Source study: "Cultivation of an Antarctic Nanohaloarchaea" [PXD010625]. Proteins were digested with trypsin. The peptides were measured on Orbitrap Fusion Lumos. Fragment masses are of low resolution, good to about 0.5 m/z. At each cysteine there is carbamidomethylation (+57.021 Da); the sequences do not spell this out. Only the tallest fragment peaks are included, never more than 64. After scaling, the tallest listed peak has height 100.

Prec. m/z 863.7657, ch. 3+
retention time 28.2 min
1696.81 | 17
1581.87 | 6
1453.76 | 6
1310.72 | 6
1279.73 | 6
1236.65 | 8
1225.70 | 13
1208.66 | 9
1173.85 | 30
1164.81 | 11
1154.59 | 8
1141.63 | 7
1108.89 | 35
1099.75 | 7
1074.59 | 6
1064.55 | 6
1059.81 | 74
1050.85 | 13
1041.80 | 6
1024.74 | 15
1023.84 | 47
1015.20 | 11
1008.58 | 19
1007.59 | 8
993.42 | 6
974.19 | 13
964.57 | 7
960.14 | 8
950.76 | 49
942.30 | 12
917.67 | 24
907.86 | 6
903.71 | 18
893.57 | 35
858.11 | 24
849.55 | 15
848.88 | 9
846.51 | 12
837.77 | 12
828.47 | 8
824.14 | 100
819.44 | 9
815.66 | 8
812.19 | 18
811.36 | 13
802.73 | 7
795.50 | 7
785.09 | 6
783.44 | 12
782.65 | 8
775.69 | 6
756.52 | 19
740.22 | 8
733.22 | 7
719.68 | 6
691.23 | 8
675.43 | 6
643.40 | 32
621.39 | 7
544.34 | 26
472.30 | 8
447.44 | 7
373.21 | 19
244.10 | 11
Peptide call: DQEVAFPERTHATVDHIVPTGNR, probability 99%
PTMs: none
Chemical formula: C111H173N35O37
Matched intensity: 55%
Bond coverage: 12 of 22
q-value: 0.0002
Residues whose order the peaks leave open: D1-Q2, A5-F6, P7-E8, R9-H11, T13-V14, P19-R23
Ions assigned:
| m/z | ion |
|---|---|
| 544.34 | y5 |
| 643.40 | y6 |
| 756.52 | y7 |
| 893.57 | y8 |
| 1008.58 | y9 |
| 1208.66 | y11 |
| 1279.73 | y12 |
| 837.77 | y15++ |
| 950.76 | y17++ |
| 1059.81 | y19++ |
| 1108.89 | y20++ |
| 1173.85 | y21++ |
| 244.10 | b2 |
| 373.21 | b3 |
| 472.30 | b4 |
| 1310.72 | b11 |
| 1581.87 | b14 |
| 1696.81 | b15 |
| 848.88 | b15++ |
| 917.67 | b16++ |
| 974.19 | b17++ |
| 828.47 | y15-H2O++ |
| 1164.81 | y21-H2O++ |
| 1023.84 | b18++ or y18++ |
| 858.11 | prec-H2O+++ |